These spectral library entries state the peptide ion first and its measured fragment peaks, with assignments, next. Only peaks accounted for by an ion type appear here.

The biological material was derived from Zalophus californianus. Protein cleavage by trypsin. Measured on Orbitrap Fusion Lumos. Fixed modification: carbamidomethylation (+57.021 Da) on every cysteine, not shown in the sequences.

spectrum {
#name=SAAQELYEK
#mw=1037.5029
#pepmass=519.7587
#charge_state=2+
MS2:
peak_mz 129.103, intensity 11, ion y1-H2O
peak_mz 131.081, intensity 100, ion a2
peak_mz 136.075, intensity 14, ion imm. Y
peak_mz 147.113, intensity 15, ion y1
peak_mz 159.076, intensity 72, ion b2
peak_mz 276.158, intensity 17, ion y2
peak_mz 439.219, intensity 25, ion y3
peak_mz 552.306, intensity 18, ion y4
peak_mz 663.339, intensity 22, ion y5-H2O
peak_mz 681.346, intensity 34, ion y5
peak_mz 792.387, intensity 34, ion y6-NH3
peak_mz 809.412, intensity 35, ion y6
peak_mz 880.446, intensity 43, ion y7
}
Confidence: 99%